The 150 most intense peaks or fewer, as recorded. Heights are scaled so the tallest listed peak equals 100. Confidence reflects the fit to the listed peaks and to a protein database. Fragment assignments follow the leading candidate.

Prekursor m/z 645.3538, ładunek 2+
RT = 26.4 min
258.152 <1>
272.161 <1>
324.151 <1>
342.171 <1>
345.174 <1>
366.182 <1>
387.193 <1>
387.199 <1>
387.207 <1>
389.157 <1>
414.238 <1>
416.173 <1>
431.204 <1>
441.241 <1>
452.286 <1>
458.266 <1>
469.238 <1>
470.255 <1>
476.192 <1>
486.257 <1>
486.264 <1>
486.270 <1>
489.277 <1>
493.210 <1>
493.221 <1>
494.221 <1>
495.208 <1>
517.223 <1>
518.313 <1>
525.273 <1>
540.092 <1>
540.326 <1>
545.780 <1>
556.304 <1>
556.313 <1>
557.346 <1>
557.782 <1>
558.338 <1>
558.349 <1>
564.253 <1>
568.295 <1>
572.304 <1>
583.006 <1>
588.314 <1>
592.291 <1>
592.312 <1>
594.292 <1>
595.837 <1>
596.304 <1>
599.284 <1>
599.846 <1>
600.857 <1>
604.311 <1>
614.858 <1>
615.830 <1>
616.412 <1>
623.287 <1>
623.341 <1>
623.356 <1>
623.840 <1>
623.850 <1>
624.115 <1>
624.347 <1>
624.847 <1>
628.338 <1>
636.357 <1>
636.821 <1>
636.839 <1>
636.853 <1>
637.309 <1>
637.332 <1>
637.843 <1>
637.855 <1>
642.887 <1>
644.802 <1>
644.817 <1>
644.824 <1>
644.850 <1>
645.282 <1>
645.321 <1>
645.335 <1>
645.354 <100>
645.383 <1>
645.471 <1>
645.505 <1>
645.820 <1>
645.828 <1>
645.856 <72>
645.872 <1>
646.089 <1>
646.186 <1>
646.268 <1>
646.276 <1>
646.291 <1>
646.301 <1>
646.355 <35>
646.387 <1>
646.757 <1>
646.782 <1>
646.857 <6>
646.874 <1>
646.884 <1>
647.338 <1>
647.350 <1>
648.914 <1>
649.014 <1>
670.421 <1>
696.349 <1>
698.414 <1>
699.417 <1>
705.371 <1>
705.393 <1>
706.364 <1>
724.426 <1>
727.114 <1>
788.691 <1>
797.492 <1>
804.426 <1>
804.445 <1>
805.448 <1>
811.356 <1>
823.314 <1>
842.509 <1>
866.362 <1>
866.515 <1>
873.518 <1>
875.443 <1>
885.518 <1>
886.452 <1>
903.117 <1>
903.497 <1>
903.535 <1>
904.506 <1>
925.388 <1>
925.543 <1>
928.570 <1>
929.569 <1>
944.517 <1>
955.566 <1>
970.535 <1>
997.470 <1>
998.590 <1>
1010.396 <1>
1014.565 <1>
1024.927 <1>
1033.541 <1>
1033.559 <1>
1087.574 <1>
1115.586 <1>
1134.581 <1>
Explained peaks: 493.221 (y_4), 592.291 (y_5 +V), 705.371 (y_6 +I), 804.445 (y_7 +V), 903.497 (y_8 +V), 258.152 (b_2 +TR), 387.199 (b_3 +E), 486.264 (b_4 +V), 698.414 (b_6 +VI), 797.492 (b_7 +V), 955.566 (b_9 +SA), 1115.586 (b_10 +C[+57.0215]), 389.157 (y_3-NH3), 476.192 (y_4-NH3), 469.238 (b_4-NH3), 866.515 (b_8-H2O), 670.421 (a_6), 636.357 (p-H2O 2+), 636.839 (p-NH3 2+), 645.354 (p 2+), 636.853 (p-H2O 2+ iso1), 805.448 (y_7 iso1), 904.506 (y_8 iso1)
Sequence: TREVVIVSAC[+57.0215]R (99%)
Modified residues: carbamidomethylation on C10
Elemental formula: C53H96N18O17S
Calculated mass: 1288.6922 Da
Cleavages seen: 8 of 10
Protein's organism: Candidatus Lokiarchaeum
Residues the ladder does not order: T1-R2, S8-A9

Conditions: Material from Candidatus Lokiarchaeum ossiferum was analysed. Sample conditions: material: formaldehyde-crosslinked cell lysate; treatment: IgG beads (control); extract: immunoprecipitation, on-bead digest. Proteolysis: trypsin. Instrument = timsTOF HT.